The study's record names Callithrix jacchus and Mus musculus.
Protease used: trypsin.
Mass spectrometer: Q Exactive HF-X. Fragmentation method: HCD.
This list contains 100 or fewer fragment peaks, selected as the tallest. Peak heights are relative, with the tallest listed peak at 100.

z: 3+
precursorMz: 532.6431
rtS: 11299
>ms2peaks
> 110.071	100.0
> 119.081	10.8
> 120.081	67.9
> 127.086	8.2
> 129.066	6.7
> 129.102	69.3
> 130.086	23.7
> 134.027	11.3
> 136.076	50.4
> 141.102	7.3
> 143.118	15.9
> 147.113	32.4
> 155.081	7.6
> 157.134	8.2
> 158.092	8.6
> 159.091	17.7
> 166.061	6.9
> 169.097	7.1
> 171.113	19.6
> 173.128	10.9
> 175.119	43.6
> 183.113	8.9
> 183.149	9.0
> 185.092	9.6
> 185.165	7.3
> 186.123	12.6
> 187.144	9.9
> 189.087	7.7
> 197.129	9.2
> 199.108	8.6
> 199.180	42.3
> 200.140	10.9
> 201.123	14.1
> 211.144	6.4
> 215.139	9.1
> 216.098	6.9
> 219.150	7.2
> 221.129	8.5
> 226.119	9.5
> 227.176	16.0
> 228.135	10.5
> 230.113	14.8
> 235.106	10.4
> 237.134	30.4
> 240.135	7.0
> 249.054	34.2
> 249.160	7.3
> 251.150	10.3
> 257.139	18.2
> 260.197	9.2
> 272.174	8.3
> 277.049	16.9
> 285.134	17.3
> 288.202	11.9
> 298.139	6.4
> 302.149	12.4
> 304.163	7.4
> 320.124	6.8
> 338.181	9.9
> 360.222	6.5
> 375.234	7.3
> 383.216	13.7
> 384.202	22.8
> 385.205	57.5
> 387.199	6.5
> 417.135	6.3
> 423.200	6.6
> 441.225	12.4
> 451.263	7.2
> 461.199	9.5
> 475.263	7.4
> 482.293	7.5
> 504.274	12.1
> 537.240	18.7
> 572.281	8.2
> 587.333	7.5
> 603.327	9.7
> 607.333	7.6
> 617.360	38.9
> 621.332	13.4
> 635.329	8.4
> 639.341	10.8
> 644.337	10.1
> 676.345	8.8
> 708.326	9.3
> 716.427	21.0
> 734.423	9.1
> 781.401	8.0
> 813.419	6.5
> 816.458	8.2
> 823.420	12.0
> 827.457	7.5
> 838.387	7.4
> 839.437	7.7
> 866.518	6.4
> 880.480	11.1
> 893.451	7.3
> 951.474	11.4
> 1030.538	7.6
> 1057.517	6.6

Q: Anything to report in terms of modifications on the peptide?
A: Modifications to report: none.

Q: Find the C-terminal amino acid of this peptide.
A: Lysine [K].

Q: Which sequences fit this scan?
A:
1. VTHLSTLQVGSLNVK (confidence 99%)

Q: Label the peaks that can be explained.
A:
110.071: immonium H
129.102: y1-18
617.360: y6
147.113: y1
130.086: y1-17
716.427: y7
201.123: b2
621.332: b6-18
880.480: b8
173.128: a2
639.341: b6
338.181: b3
734.423: b7-18
183.113: b2-18
827.457: y8-17
451.263: b4
360.222: y3